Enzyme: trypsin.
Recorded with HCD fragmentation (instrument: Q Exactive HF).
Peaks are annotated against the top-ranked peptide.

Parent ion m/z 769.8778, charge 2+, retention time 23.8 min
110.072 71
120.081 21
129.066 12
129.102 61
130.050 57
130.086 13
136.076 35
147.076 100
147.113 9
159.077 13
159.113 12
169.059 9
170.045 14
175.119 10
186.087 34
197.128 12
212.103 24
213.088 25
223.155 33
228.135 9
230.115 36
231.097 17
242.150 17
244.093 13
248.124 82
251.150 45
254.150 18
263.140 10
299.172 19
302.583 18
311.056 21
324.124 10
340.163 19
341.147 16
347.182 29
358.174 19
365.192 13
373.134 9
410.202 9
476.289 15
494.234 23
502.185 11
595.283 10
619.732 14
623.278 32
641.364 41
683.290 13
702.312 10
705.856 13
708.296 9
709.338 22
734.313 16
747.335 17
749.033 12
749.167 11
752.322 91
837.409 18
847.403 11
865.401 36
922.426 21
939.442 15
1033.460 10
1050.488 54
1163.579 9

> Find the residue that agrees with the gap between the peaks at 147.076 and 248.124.
The separation is 101.048, consistent with threonine (T) at residue mass 101.048.

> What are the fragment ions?
147.08 -> y1 +Q; 248.12 -> y2 +T; 251.15 -> b2 +HL; 365.19 -> b3 +N; 494.23 -> b4 +E; 623.28 -> b5 +E; 752.32 -> b6 +E; 865.40 -> b7 +L; 922.43 -> b8 +G; 1050.49 -> b9 +Q; 1163.58 -> b10 +L; 129.07 -> y1-H2O; 130.05 -> y1-NH3; 230.12 -> y2-H2O; 231.10 -> y2-NH3; 358.17 -> y3-H2O; 347.18 -> b3-H2O; 734.31 -> b6-H2O; 847.40 -> b7-H2O; 1033.46 -> b9-NH3; 223.16 -> a2; 595.28 -> a5; 837.41 -> a7; 186.09 -> internal GQ; 228.14 -> internal LN; 242.15 -> internal QL; 244.09 -> internal NE; 299.17 -> internal LGQ; 373.13 -> internal NEE; 110.07 -> immonium H

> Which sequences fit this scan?
HLNEEELGQLQTQ, probability 99%

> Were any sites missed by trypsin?
Missed cleavages: none.